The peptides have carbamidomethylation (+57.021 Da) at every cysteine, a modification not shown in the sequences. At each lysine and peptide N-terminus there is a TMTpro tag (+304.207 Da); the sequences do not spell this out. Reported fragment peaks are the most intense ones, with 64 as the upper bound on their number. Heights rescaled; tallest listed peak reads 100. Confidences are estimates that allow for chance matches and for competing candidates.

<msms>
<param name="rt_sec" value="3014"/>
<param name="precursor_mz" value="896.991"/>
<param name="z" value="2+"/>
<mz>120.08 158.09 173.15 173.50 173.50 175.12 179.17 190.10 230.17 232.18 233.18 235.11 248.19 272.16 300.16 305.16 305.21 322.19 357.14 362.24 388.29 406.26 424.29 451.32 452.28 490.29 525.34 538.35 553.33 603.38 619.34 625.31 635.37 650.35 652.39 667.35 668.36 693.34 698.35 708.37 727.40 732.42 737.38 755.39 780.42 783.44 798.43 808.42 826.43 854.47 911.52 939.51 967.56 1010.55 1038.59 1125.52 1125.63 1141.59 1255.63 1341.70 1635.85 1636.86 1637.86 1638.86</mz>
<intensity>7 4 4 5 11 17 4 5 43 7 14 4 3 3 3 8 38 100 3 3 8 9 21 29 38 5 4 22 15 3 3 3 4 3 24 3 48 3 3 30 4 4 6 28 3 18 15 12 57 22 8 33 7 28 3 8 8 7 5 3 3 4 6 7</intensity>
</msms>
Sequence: FTDSAIAMNSK
Match confidence: 99%
PTMs: only the fixed ones; Elemental formula: C66[13C]14H131N15[15N]4O24S; Calculated mass: 1791.9686 Da; Bonds covered: 10 of 10; Measured neutral mass: 1791.967 Da; Order not fixed by the main ion series: none
Ion assignments: {"451.32": "y1", "538.35": "y2", "652.39": "y3", "783.44": "y4", "854.47": "y5", "967.56": "y6", "1038.59": "y7", "1125.63": "y8", "1341.70": "y10", "452.28": "b1", "553.33": "b2", "668.36": "b3", "755.39": "b4", "826.43": "b5", "939.51": "b6", "1010.55": "b7", "1141.59": "b8", "1255.63": "b9", "635.37": "y3-17", "650.35": "b3-18", "737.38": "b4-18", "808.42": "b5-18", "424.29": "a1", "525.34": "a2", "727.40": "a4", "798.43": "a5", "911.52": "a6", "272.16": "internal-SAI", "120.08": "Imm-F", "305.21": "tag ion"}

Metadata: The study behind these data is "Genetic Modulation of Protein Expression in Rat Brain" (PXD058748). Source species: Rattus norvegicus. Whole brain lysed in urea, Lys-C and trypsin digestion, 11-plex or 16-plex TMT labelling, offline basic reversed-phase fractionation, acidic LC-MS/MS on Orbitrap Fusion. The sample: material: whole brain. Proteolysis was carried out with trypsin. MS instrument: Orbitrap Fusion | fragmentation: HCD.